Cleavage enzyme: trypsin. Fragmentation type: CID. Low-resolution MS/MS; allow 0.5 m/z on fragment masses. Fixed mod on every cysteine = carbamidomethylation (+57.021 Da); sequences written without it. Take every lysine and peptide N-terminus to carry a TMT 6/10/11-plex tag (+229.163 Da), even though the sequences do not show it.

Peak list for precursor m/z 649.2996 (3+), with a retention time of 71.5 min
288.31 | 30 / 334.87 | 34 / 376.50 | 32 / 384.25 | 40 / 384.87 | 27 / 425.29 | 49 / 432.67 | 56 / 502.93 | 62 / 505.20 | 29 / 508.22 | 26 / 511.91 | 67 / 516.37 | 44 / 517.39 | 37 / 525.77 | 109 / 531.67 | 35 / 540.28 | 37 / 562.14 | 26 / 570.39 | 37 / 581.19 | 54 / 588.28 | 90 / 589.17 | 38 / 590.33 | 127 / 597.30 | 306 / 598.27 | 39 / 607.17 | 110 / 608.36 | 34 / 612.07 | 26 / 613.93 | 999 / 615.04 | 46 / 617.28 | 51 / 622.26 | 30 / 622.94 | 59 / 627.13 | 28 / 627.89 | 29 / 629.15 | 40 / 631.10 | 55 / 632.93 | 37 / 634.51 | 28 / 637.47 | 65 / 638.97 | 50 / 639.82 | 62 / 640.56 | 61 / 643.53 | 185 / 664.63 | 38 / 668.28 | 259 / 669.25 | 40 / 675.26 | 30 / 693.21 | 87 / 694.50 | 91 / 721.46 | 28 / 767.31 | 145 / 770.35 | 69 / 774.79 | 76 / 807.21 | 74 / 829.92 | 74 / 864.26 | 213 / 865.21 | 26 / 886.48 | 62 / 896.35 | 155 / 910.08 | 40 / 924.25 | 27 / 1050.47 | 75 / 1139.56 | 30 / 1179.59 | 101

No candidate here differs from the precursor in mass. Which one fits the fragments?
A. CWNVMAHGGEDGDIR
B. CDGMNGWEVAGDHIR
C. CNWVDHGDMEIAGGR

Candidate B. How many b and y ions match? 5 for A, 22 for B and 4 for C.

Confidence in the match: firm
Annotation:
597.30	y5+
668.28	y6+
864.26	b6+
643.53	parent-H2O+++
896.35	y8+
767.31	y7+
590.33	b8++
525.77	b7++
1179.59	b8+
693.21	b4+
1050.47	b7+
829.92	b13++
807.21	b5+
639.82	b9++
886.48	b14++
425.29	y3+
669.25	y6+ isotope
384.25	y7++
598.27	y5+ isotope
540.28	y4+
570.39	y10++
1139.56	y10+
505.20	b2+
721.46	y13++
865.21	b6+ isotope
562.14	b3+